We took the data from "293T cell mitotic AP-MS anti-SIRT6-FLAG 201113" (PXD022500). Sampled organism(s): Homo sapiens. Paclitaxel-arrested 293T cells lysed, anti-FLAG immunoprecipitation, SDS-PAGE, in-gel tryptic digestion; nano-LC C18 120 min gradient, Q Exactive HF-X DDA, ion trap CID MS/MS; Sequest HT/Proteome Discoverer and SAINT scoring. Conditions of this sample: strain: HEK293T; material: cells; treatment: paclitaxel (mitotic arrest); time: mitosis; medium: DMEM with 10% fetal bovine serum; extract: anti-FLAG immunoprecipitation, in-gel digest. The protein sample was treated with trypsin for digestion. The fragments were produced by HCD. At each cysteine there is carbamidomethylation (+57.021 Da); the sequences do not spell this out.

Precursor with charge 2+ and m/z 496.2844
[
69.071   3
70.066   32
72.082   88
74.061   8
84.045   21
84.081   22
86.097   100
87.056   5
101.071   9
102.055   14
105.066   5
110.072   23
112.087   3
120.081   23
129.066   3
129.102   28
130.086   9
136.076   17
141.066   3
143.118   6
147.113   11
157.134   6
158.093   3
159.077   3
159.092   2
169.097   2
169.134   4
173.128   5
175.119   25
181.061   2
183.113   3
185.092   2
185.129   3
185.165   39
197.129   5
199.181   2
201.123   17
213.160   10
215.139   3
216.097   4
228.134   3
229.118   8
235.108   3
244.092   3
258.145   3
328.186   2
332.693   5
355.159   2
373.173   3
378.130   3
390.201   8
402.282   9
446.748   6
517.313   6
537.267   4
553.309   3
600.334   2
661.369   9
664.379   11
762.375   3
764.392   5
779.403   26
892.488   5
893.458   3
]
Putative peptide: VLDFDVKR
Confidence: very strong, 99%
PTMs: none; Explained intensity: 60%; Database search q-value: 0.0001; Source protein: E3 ubiquitin-protein ligase HUWE1 (HUWE1, Q7Z6Z7); Protein's organism: Homo sapiens; Measured neutral mass: 990.554 Da; Residues whose order the peaks leave open: V6-K7
Fragment annotation: y1 +R = 175.12 | y3 +VK = 402.28 | y4 +D = 517.31 | y5 +F = 664.38 | y5++ = 332.69 | y6 +D = 779.40 | y6++ = 390.20 | y7 +L = 892.49 | y7++ = 446.75 | b2 +VL = 213.16 | b3 +D = 328.19 | y1-NH3 = 158.09 | y6-NH3 = 762.38 | a2 = 185.17 | internal LD-CO = 201.12 | internal LD = 229.12 | internal DFD = 378.13 | imm V = 72.08 | imm K-NH3 = 84.08 | imm L/I = 86.10 | imm R-NH3 = 112.09 | imm F = 120.08